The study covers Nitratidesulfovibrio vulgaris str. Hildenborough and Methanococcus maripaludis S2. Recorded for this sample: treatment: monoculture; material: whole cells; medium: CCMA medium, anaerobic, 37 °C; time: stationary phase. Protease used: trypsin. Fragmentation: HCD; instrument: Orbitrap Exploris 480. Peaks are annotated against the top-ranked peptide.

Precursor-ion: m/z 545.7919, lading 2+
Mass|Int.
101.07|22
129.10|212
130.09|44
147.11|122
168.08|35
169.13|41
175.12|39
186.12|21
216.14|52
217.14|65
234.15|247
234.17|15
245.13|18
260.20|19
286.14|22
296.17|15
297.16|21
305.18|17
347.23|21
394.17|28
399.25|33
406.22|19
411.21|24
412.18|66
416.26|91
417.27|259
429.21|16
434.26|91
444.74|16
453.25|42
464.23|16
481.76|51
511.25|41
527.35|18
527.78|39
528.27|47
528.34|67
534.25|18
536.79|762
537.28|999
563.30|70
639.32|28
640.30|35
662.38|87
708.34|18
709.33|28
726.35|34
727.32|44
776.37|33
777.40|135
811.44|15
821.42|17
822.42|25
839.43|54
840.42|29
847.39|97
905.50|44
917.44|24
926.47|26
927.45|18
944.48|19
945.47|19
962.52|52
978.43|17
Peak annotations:
- y1+ +K, 147.11
- y2+ +S, 234.15
- y3+ +I, 347.23
- y4+ +S, 434.26
- y5+ +E, 563.30
- y6+ +V, 662.38
- y7+ +D, 777.40
- y8+ +K, 905.50
- y8++, 453.25
- y9+ +G, 962.52
- y9++, 481.76
- b4+, 429.21
- b9+, 944.48
- y1-H2O+, 129.10
- y1-NH3+, 130.09
- y2-H2O+, 216.14
- y8-NH3++, 444.74
- b2-H2O+, 168.08
- b3-H2O+, 296.17
- b3-NH3+, 297.16
- b4-H2O+, 411.21
- b4-NH3+, 412.18
- b5-NH3+, 511.25
- b6-H2O+, 639.32
- b6-NH3+, 640.30
- b7-H2O+, 726.35
- b7-NH3+, 727.32
- b8-H2O+, 839.43
- b8-NH3+, 840.42
- b9-H2O+, 926.47
- b9-NH3+, 927.45
- b9-NH3++, 464.23
- a1+, 101.07
- parent-H2O++, 536.79
- parent-NH3++, 537.28
- internal GK, 186.12
- b9+ 13C, 945.47
Top hit: QGKDVESISK, 99%
Modifications: none | Calculated mass: 1089.5666 Da | Precursor error: +2.4 ppm | Explained intensity: 76% | Source protein: Adenylosuccinate synthetase (purA, Q6LXC0) | Order taken from the database: none